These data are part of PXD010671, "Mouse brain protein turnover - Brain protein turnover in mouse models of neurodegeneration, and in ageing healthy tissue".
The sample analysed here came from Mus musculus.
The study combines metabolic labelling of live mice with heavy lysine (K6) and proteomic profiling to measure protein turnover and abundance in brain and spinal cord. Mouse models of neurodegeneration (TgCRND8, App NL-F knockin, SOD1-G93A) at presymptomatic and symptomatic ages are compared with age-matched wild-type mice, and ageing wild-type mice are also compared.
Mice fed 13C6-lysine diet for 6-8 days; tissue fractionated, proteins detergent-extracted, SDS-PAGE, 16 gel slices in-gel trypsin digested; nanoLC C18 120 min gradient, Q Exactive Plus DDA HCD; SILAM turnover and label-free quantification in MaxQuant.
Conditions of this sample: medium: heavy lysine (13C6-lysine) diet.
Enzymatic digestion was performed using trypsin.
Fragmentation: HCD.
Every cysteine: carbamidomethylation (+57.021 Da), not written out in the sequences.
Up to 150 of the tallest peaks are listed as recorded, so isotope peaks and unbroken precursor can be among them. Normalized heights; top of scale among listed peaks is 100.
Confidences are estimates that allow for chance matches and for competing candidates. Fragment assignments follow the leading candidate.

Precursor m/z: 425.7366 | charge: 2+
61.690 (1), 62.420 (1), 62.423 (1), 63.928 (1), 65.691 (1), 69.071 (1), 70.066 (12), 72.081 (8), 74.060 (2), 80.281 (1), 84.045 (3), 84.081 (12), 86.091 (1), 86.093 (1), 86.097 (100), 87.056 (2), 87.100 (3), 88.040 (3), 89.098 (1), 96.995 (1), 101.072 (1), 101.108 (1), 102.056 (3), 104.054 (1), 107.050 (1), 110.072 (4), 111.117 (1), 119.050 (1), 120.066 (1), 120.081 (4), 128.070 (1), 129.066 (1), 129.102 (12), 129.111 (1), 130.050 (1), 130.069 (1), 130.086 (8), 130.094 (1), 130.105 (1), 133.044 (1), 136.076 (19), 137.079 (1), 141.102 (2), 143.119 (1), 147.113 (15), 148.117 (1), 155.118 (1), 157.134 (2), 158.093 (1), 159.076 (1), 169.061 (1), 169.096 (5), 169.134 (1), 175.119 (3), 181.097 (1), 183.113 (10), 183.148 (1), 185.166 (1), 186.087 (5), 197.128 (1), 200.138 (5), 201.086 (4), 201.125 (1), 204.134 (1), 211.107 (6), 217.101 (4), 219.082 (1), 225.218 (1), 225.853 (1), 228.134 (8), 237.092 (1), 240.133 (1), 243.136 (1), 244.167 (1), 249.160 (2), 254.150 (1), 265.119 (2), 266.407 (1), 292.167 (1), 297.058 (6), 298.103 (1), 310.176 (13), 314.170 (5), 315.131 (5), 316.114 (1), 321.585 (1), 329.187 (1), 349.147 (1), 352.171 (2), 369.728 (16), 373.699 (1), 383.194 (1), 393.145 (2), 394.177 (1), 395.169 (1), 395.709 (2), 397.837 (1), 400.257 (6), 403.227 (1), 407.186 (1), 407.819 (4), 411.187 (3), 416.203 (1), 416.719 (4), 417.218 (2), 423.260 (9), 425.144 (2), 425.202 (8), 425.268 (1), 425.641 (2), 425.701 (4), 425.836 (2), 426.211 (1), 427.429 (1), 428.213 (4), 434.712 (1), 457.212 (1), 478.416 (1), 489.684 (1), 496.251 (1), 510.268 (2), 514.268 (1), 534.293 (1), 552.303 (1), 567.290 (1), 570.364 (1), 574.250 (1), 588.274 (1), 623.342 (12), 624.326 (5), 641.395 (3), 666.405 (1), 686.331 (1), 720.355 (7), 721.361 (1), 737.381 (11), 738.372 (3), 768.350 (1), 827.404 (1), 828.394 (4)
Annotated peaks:
147.113 → y1 +K
310.176 → y2 +Y
423.260 → y3 +L
552.303 → y4 +E
623.342 → y5 +A
737.381 → y6 +N
228.134 → b2 +LN
428.213 → b4 +AE
129.102 → y1-H2O
130.086 → y1-NH3
292.167 → y2-H2O
534.293 → y4-H2O
720.355 → y6-NH3
211.107 → b2-NH3
411.187 → b4-NH3
200.138 → a2
158.093 → int NA-CO
186.087 → int NA
201.086 → int AE
243.136 → int EL
314.170 → int AEL
315.131 → int NAE
84.045 → imm(E-H2O)
84.081 → imm(K-NH3)
86.097 → imm(L/I)
87.056 → imm(N)
101.108 → imm(K)
102.056 → imm(E)
136.076 → imm(Y)
87.100 → imm(L/I) M+1
137.079 → imm(Y) M+1
148.117 → y1 M+1
721.361 → y6-NH3 M+1
Best match: LNAELYK (99%)
Modified residues: none | Formula: C39H63N9O12 | Precursor error: -1.1 ppm | Explained intensity: 58% | Protein match: Coiled-coil-helix-coiled-coil-helix domain containing 6 (Chchd6, E9Q4M4) | Neutral mass: 849.459 Da | Stretches of unproven order: none